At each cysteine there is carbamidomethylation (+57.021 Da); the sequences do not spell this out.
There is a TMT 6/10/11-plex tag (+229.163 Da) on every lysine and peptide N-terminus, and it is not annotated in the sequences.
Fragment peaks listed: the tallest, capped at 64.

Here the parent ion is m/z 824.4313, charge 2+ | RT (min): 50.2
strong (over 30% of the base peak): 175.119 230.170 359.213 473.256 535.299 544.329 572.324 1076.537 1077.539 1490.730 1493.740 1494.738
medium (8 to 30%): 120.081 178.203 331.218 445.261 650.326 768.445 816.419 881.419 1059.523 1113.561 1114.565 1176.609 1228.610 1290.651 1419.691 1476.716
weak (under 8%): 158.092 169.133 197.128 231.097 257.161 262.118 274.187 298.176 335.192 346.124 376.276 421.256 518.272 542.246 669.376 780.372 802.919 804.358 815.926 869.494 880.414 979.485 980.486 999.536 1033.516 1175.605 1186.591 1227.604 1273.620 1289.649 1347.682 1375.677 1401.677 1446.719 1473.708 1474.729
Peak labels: y1 175.12; y2 274.19; y3 421.26; y4 535.30; y5 650.33; y7 880.41; y8 979.49; y9 1076.54; y10 1175.61; y11 1289.65; b1 359.21; b2 473.26; b3 572.32; b4 669.38; b5 768.45; b6 869.49; b8 1113.56; b9 1227.60; y1-NH3 158.09; y2-NH3 257.16; y4-NH3 518.27; a1 331.22; a2 445.26; a3 544.33; int. VP-CO 169.13; int. VP 197.13; int. TE 231.10; int. NF 262.12; int. PVT 298.18; int. TED 346.12; int. PVTED 542.25; Imm-F 120.08; whole tag 230.17
Interpretation: ENVPVTEDNFVR
Conf.: confident, 99%
Modified residues: only the fixed ones | Calculated mass: 1646.8467 Da | Share of listed intensity explained: 56% | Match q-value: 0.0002 | Protein match: Quinone oxidoreductase-like protein 1 (Cryzl1, Q921W4) | Observed mass: 1646.848 Da | Order not shown by the fragments: none

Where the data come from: Species sampled: Mus musculus. The sample: run type: fraction series; material: liver; genotype: Hlcs floxed; time: 24 h fasted; tmt mix: eGFP-injected control and iCre-injected Hlcs liver knockout; fraction: 7. The enzyme used for digestion was trypsin. MS2 spectra: HCD, acquired on Orbitrap Fusion Lumos.